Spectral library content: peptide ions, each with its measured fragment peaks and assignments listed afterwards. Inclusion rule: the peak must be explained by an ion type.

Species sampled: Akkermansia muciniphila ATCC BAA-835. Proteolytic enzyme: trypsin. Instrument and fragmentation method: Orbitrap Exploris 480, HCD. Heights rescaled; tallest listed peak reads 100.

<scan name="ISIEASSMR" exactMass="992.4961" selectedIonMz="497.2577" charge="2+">
<mz>102.055 104.053 173.128 175.119 183.113 201.123 215.139 243.134 296.197 330.165 397.195 401.202 480.224 551.260 662.289 680.303 793.387 862.410 880.420</mz>
<intensity>4.4 6.2 33.2 15.2 4.1 29.0 9.9 9.0 9.5 3.7 3.6 3.1 22.8 72.3 8.8 100.0 58.8 9.3 91.9</intensity>
<ion>"imm(E)" "imm(M)" "a2+" "y1+" "b2-H2O+" "b2+" "int IE-CO" "int IE" "b3-H2O+" "int SIE" "y7++" "int SIEA" "y4+" "y5+" "y6-H2O+" "y6+" "y7+" "y8-H2O+" "y8+"</ion>
</scan>
Estimated confidence: very high, 99%

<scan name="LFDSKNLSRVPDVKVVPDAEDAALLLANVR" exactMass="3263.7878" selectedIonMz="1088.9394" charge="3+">
<mz>120.081 175.119 213.086 459.271 572.355 638.389 685.441 686.862 734.393 736.400 783.924 798.528 800.447 840.976 849.982 869.572 891.004 899.517 940.607 947.043 1005.552 1055.612 1083.255 1160.645 1184.649 1238.653 1255.701 1337.735 1338.703 1372.723 1467.782 1566.842 1665.927</mz>
<intensity>5.0 5.8 4.2 4.2 5.2 5.6 7.0 8.5 12.3 5.9 6.3 5.3 32.4 19.4 52.1 5.5 4.3 100.0 9.4 11.0 5.5 6.2 11.1 10.5 8.5 4.8 10.2 5.8 7.6 15.2 79.3 11.8 4.0</intensity>
<ion>"imm(F)" "y1+" "int PD" "y4+" "y5+" "int PDVKVV" "y6+" "b12++" "y14++" "b13++" "y15++" "y7+" "b14++" "b15-H2O++" "b15++" "y8+" "b16-NH3++" "b16++" "y9+" "y18++" "b18++" "y10+" "precursor-NH3+++" "b10+" "y11+" "y12-NH3+" "y12+" "y25++" "b25-NH3++" "b12+" "y14+" "y15+" "y16+"</ion>
</scan>
Estimated confidence: very high, 99%